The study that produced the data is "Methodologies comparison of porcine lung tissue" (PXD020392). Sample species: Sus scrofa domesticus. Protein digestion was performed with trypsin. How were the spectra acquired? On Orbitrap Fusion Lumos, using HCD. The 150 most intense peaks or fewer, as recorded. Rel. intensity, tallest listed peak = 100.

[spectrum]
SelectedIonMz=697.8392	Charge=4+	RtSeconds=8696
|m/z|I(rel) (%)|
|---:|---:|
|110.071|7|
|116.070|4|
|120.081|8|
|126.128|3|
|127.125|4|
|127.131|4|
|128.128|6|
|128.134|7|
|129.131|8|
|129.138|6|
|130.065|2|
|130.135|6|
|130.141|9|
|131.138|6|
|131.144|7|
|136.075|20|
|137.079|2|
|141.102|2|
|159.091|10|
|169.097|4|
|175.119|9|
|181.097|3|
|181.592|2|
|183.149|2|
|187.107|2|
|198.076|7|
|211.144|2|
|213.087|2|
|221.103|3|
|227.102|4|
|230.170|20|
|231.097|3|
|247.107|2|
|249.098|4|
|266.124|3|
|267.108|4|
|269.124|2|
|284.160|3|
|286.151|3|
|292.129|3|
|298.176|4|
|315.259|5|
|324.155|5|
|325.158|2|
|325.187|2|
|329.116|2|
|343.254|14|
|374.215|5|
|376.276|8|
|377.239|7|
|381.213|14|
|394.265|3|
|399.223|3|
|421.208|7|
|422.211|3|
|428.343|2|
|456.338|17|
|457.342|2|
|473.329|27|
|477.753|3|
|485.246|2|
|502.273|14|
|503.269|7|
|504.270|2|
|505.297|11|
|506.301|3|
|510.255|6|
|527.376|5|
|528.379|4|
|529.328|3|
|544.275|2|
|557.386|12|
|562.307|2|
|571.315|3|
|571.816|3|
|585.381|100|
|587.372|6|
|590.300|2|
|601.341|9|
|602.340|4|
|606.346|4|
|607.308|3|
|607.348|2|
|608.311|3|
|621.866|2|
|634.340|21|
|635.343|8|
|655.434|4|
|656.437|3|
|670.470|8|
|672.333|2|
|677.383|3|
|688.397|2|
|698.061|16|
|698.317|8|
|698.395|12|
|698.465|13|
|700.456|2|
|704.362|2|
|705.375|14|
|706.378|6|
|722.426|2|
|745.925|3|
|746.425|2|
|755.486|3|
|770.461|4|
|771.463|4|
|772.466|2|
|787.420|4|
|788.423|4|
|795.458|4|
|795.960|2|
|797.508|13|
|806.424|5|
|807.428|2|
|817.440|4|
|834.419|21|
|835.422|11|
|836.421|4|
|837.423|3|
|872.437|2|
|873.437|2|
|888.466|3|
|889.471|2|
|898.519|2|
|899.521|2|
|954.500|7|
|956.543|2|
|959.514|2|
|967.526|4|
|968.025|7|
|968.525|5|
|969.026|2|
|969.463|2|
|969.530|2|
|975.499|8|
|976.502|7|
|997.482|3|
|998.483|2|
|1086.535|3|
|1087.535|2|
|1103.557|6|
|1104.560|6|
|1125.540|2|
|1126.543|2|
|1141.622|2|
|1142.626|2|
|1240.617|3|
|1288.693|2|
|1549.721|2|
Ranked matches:
  [+229.1629]-FQEAEYQFFEHQSTWVQAQR 99%
PTMs: a TMT 6/10/11-plex tag on the N-terminus; Molecular formula: C125[13C]4H179N32[15N]O37; Theoretical neutral mass: 2787.3244 Da; Precursor error: +1.2 ppm; Share of listed intensity explained: 41%; Residues whose order the peaks leave open: F8-E10, A18-Q19
Matched peaks:
634.340	b3
834.419	b5
230.170	cleaved tag
136.075	imm(Y)
705.375	b4
502.273	y4
505.297	b2
835.422	b5 13C
159.091	imm(W)
130.141	tag reporter
175.119	y1
601.341	y5
129.131	tag reporter
975.499	y8
635.343	b3 13C
120.081	imm(F)
110.071	imm(H)
131.144	tag reporter
128.134	tag reporter
976.502	y8 13C
377.239	b1
1103.557	y9
130.135	tag reporter
1104.560	y9 13C
706.378	b4 13C
131.138	tag reporter
128.128	tag reporter
129.138	tag reporter
806.424	a5
374.215	y3
606.346	a3
127.125	tag reporter
602.340	y5 13C
787.420	y6
127.131	tag reporter
836.421	b5 13C2
788.423	y6 13C
997.482	b6
837.423	b5 13C3
126.128	tag reporter
506.301	b2 13C
286.151	y2-NH3
677.383	a4
888.466	y7
1086.535	y9-NH3
1240.617	y10
1125.540	b7
485.246	y4-NH3
807.428	a5 13C
998.483	b6 13C
1126.543	b7 13C
889.471	y7 13C
607.348	a3 13C
137.079	imm(Y) 13C
1087.535	y9-NH3 13C